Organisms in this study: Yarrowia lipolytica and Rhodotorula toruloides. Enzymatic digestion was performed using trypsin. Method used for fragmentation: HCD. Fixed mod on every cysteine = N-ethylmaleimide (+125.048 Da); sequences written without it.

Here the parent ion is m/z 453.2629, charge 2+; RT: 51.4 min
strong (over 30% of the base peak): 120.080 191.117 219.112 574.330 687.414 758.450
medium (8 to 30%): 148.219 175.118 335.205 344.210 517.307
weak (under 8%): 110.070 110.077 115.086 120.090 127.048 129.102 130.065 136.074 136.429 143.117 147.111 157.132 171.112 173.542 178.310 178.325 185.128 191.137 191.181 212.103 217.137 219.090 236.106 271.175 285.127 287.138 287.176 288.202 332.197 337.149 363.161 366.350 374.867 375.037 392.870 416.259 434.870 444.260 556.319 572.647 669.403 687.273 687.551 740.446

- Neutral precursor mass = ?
  Taking the proton mass 1.00728 off the m/z and then multiplying by 2 gives 904.511 Da.

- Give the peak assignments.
  y1 +R = 175.118; y2 +I = 288.202; y3 +Q = 416.259; y4 +T = 517.307; y5 +G = 574.330; y6 +I = 687.414; y6²⁺ = 344.210; y7 +A = 758.450; b2 +FA = 219.112; b3 +I = 332.197; y2-NH3 = 271.175; y5-H2O = 556.319; y6-H2O = 669.403; y6-H2O²⁺ = 335.205; y7-H2O = 740.446; a2 = 191.117; p-H2O²⁺ = 444.260; int(IG-CO) = 143.117; int(AI-CO) = 157.132; int(IG) = 171.112; int(AI) = 185.128; immonium F = 120.080

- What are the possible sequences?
  FAIGTQIR 99%